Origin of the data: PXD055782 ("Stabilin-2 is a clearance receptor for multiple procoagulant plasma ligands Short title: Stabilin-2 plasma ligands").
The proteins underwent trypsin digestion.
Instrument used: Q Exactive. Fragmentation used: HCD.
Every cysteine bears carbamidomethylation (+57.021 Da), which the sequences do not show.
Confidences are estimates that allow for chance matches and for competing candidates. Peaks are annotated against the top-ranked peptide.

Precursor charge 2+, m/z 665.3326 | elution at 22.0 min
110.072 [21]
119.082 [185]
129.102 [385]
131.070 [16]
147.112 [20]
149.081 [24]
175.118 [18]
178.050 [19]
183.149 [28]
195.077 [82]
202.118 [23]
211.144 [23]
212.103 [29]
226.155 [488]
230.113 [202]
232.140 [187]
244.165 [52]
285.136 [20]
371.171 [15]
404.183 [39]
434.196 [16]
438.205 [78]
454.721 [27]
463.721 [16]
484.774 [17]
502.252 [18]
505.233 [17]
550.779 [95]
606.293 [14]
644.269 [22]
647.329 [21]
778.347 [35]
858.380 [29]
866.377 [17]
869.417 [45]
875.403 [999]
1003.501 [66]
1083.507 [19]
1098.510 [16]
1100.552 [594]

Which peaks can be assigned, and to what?
y1 175.118, int PI-CO 183.149, a2 202.118, int PI 211.144, b2-H2O 212.103, int PK 226.155, b2 230.113, y2 232.140, int PIC 371.171, y4 434.196, y8(2+) 438.205, y9(2+) 502.252, y5 505.233, y10(2+) 550.779, y11-NH3(2+) 606.293, int PICASD 644.269, y7 778.347, y8-NH3 858.380, y8 875.403, y9 1003.501, y10-NH3 1083.507, b10 1098.510, y10 1100.552

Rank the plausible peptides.
TQPKPICASDGR [confident]

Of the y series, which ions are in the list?
y1, y2, y4, y5, y7, y8, y9 and y10.